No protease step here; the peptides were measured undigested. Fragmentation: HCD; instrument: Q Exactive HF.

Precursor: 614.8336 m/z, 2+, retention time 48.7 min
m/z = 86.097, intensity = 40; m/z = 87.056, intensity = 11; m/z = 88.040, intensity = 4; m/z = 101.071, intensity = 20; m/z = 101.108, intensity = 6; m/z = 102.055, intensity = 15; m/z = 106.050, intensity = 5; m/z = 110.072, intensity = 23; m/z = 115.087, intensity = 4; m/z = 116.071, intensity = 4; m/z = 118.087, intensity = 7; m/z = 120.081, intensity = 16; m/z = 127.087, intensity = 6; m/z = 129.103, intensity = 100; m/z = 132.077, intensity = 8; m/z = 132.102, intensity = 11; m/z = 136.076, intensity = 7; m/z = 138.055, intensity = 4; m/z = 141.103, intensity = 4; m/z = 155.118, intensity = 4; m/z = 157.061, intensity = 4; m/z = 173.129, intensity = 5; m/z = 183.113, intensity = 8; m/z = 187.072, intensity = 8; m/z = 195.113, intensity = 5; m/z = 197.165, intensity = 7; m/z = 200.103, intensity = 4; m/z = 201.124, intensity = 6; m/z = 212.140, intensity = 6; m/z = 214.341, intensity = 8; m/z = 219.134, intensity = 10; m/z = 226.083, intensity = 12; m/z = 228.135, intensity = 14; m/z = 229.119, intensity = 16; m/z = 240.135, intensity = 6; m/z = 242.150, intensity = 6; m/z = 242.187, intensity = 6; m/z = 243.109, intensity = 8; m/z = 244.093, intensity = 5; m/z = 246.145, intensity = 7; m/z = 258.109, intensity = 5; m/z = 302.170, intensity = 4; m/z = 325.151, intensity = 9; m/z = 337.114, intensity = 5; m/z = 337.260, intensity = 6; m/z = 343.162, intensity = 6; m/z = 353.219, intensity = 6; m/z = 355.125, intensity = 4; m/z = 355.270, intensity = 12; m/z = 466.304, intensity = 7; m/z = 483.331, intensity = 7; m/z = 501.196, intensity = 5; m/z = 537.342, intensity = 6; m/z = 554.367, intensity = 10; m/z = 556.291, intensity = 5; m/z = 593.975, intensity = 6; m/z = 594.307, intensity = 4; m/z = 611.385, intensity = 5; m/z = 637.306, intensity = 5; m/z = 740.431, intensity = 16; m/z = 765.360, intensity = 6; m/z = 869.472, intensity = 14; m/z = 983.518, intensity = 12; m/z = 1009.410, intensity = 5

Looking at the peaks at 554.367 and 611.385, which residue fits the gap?
With a residue mass of 57.021, glycine (G) matches the gap of 57.018.

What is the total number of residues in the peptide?
Length: 11 residues.

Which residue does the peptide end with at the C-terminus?
V = valine.

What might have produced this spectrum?
KLLQAGEENQV 0.99

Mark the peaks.
118.09 is y1, 246.15 is y2, 242.19 is b2, 355.27 is b3, 483.33 is b4, 554.37 is b5, 611.39 is b6, 740.43 is b7, 869.47 is b8, 983.52 is b9, 556.29 is b10++, 228.14 is y2-H2O, 229.12 is y2-NH3, 343.16 is y3-NH3, 337.26 is b3-H2O, 466.30 is b4-NH3, 537.34 is b5-NH3, 101.11 is a1, 258.11 is int AGE, 501.20 is int EENQ, 86.10 is L/I immonium, 87.06 is N immonium, 101.07 is Q immonium, 102.06 is E immonium

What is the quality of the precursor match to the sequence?
The error is +5.5 ppm relative to the theoretical m/z of 614.8302.

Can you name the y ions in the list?
y1 and y2.

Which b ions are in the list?
b2, b3, b4, b5, b6, b7, b8, b9 and b10.